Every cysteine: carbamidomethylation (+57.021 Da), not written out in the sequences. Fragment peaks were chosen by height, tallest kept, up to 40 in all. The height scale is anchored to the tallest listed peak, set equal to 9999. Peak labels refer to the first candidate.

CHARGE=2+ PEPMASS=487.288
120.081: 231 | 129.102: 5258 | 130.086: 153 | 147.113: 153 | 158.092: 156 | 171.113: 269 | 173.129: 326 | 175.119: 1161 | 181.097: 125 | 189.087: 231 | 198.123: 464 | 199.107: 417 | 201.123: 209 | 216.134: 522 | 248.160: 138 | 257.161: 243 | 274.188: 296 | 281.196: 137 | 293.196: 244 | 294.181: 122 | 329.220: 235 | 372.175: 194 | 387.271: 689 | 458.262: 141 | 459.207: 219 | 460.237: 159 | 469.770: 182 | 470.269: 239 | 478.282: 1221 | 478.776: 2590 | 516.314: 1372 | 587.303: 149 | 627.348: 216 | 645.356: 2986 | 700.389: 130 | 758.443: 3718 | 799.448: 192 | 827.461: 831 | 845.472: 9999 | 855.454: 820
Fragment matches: 175.12 is y1, 274.19 is y2, 387.27 is y3, 516.31 is y4, 645.36 is y5, 758.44 is y6, 845.47 is y7, 216.13 is b2, 329.22 is b3, 458.26 is b4, 587.30 is b5, 700.39 is b6, 799.45 is b7, 158.09 is y1-NH3, 257.16 is y2-NH3, 627.35 is y5-H2O, 827.46 is y7-H2O, 198.12 is b2-H2O, 199.11 is b2-NH3, 478.28 is p-H2O 2+, 478.78 is p-NH3 2+, 173.13 is internal-SI-CO, 201.12 is internal-SI, 372.18 is internal-IEE, 459.21 is internal-SIEE
Assignment: KSIEEIVR
Est. probability: 99%
PTMs: none | Elemental formula: C42H76N12O14 | Calculated mass: 972.5604 Da | Cleavages seen: 7 of 7 | Protein match: Flap endonuclease 1 (FEN1, P39748) | Residues: 254-261 | Taxon: Homo sapiens | Measured neutral mass: 972.561 Da

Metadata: The sample originates from Homo sapiens. Fragmentation mode: HCD.